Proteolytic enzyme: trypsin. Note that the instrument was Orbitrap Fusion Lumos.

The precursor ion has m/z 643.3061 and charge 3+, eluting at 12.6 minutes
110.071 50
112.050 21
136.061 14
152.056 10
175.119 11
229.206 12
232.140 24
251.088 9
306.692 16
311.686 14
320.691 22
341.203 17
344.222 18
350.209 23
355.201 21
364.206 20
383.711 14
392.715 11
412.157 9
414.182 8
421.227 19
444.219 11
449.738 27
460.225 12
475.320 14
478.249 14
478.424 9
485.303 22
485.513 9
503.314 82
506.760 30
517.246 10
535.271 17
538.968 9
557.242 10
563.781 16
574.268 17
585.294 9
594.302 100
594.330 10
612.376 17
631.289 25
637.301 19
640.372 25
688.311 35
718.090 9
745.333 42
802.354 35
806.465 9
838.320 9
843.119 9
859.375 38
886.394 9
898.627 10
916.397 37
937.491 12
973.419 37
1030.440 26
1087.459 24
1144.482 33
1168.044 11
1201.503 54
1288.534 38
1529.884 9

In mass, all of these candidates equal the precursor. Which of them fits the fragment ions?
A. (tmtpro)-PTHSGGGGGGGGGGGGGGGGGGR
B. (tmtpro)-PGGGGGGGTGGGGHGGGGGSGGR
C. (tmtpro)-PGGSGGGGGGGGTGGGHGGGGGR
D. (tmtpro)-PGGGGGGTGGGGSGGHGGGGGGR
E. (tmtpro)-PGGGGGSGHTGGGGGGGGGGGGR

Candidate A: (tmtpro)-PTHSGGGGGGGGGGGGGGGGGGR. Matched b and y fragment ions: 28 for A, 2 for B, 3 for C, 4 for D and 12 for E.

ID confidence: 0.99
Peak annotations:
503.314 b2
1201.503 y19
110.071 Imm-H
745.333 y11
1288.534 y20
859.375 y13
973.419 y15
916.397 y14
802.354 y12
688.311 y10
1144.482 y18
506.760 b9²⁺
449.738 b7²⁺
1030.440 y16
640.372 b3
631.289 y9
1087.459 y17
232.140 y2
485.303 b2-H2O
320.691 b3²⁺
355.201 b4-H2O²⁺
364.206 b4²⁺
421.227 b6²⁺
637.301 p-H2O³⁺
574.268 y8
535.271 b10²⁺
612.376 a3
563.781 b11²⁺
383.711 b5-H2O²⁺
475.320 a2
311.686 b3-H2O²⁺
478.249 b8²⁺
460.225 y6
175.119 y1
392.715 b5²⁺
557.242 y8-NH3
517.246 y7